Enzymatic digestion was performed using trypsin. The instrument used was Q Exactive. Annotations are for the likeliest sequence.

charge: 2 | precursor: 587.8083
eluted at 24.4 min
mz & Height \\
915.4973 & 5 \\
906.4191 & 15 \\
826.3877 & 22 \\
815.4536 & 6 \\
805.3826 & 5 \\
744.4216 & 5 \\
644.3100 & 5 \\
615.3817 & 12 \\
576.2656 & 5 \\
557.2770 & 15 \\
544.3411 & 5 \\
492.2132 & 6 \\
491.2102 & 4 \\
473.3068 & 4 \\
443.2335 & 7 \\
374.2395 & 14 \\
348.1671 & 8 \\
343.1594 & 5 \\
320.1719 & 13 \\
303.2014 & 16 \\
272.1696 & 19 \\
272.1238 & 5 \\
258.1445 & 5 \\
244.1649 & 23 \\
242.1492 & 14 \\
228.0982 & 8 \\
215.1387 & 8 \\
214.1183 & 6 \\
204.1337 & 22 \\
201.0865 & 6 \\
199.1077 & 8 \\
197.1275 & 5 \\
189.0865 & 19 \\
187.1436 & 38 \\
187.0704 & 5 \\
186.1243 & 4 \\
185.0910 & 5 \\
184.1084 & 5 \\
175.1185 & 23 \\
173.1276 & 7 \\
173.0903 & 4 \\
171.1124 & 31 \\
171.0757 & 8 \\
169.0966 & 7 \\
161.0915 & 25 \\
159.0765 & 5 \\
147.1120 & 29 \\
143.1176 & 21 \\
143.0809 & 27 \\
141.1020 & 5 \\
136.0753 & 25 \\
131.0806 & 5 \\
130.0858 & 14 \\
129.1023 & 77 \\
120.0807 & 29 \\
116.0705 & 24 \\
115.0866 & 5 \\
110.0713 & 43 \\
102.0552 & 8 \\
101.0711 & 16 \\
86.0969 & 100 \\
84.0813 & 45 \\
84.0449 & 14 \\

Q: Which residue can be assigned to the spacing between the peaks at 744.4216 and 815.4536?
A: Taking the difference yields 71.0320, in agreement with alanine (A), residue mass 71.0371.

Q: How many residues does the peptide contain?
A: Number of residues: 13.

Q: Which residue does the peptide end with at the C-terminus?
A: It is lysine (K).

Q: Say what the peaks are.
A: {"147.11": "y1", "204.13": "y2", "303.20": "y3", "374.24": "y4", "473.31": "y5", "544.34": "y6", "615.38": "y7", "744.42": "y8", "815.45": "y9", "189.09": "b2", "129.10": "y1-H2O", "130.09": "y1-NH3", "186.12": "y2-H2O", "171.08": "b2-H2O", "228.10": "b3-H2O", "161.09": "a2", "84.04": "imm(E-H2O)", "84.08": "imm(K-NH3)", "102.06": "imm(E)"}

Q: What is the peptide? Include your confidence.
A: STGNAEAAVAVGK
Match confidence: 0.99